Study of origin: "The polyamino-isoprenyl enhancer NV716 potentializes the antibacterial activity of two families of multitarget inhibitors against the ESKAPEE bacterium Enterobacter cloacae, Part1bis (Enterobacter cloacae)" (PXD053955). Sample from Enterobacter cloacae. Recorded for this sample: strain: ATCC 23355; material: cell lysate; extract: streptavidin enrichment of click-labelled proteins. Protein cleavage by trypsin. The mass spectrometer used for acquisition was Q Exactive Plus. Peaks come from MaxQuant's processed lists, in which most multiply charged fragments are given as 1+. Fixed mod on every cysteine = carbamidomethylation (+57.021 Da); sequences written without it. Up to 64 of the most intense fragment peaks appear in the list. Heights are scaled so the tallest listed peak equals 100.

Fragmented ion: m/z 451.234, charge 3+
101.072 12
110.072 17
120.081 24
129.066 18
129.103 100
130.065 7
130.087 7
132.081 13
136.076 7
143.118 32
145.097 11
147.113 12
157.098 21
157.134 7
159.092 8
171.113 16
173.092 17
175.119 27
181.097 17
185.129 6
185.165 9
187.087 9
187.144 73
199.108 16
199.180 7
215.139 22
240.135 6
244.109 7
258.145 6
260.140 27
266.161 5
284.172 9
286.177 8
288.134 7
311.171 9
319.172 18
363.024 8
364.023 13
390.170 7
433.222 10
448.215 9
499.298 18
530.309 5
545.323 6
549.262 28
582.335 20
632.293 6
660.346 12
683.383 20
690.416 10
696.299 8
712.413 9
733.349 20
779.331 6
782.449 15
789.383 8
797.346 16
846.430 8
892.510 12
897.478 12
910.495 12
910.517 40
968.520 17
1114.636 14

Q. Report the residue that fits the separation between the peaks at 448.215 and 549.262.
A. A residue mass of 101.048, that of threonine (T), matches the observed gap of 101.047.

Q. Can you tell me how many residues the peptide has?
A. 13 residues in total.

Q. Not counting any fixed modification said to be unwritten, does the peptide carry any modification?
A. Yes, namely oxidation on M8.

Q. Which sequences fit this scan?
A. GVTAIITM(+15.99)TESGR
How sure: high, 99%

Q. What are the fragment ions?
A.
175.12  y1
319.17  y3
448.22  y4
549.26  y5
696.30  y6
797.35  y7
157.10  b2
258.15  b3
733.35  y7-CH4SO
779.33  y7-H2O
390.17  y7-H2O++
846.43  y8-CH4SO
240.14  b3-H2O
311.17  b4-H2O
129.10  a2
286.18  TAI internal

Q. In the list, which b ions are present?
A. b2 and b3.

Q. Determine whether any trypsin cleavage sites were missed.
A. None present.

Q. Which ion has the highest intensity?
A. m/z 129.103, ion a2, the first 2 residues (GV), charge 1+, minus CO.